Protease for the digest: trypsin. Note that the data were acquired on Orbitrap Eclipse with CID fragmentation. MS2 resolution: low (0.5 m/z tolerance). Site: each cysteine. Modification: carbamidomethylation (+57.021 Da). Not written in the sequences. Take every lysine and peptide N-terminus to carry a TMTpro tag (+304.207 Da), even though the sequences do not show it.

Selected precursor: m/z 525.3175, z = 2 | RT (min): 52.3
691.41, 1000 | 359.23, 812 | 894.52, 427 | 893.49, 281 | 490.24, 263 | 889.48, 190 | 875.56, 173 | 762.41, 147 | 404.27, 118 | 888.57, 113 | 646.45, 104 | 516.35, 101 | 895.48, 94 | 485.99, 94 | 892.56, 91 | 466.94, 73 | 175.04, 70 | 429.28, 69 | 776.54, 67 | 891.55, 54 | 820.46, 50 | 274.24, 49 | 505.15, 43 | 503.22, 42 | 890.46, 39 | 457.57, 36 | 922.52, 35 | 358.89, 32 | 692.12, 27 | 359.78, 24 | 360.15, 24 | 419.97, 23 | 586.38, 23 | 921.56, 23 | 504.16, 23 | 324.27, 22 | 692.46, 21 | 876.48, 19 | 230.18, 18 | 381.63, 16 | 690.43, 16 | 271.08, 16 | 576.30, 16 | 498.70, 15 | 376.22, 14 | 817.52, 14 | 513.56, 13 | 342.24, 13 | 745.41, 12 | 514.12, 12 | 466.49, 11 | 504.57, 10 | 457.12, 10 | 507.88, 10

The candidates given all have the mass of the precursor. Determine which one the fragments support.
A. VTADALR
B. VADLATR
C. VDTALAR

A, which is VTADALR. Count of matched b and y ions: 9 for A, 5 for B and 6 for C.

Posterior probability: 0.99
Matched peaks: [(175.04, "y1+"), (359.23, "y3+"), (646.45, "y6+"), (404.27, "b1+"), (691.41, "b4+"), (762.41, "b5+"), (875.56, "b6+"), (516.35, "precursor-H2O++"), (876.48, "b6+ 13C")]